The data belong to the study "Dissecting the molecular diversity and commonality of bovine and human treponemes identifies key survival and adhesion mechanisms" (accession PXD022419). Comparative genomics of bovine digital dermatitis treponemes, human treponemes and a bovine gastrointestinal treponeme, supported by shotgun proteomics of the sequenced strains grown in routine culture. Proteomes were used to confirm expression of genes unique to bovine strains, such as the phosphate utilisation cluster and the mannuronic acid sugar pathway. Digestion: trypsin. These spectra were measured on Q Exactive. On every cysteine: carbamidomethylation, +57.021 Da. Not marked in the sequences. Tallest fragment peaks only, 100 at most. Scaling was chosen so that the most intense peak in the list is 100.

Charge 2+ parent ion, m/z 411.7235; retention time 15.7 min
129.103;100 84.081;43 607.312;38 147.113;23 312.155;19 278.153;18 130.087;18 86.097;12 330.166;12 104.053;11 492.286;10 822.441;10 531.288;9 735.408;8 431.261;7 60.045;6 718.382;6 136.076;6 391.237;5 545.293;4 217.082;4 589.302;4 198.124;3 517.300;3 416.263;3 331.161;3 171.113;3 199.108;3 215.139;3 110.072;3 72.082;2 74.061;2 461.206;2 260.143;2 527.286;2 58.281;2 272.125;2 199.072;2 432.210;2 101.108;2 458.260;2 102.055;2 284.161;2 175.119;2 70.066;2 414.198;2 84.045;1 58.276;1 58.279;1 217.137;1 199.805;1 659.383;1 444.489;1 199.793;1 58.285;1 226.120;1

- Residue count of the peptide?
  A total of 7 residues.

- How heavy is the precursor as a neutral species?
  (m/z − 1.00728) × 2 = 821.432 Da.

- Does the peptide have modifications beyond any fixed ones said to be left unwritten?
  No.

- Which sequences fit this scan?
  SKDTLMK (firm, 99%)

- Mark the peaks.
  147.113: y1 | 278.153: y2 | 391.237: y3 | 492.286: y4 | 607.312: y5 | 735.408: y6 | 331.161: b3 | 432.210: b4 | 545.293: b5 | 129.103: y1-H2O | 130.087: y1-NH3 | 260.143: y2-H2O | 589.302: y5-H2O | 718.382: y6-NH3 | 198.124: b2-H2O | 199.108: b2-NH3 | 414.198: b4-H2O | 527.286: b5-H2O | 60.045: a1 | 517.300: a5 | 822.441: precursor | 199.072: int. DT-H2O | 215.139: int. TL | 217.082: int. DT | 312.155: int. DTL-H2O | 330.166: int. DTL | 458.260: int. KDTL | 461.206: int. DTLM | 74.061: immonium T | 84.081: immonium K-NH3 | 86.097: immonium L/I | 101.108: immonium K | 104.053: immonium M

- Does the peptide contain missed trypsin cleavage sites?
  No cut occurred after K2, so the count is 1.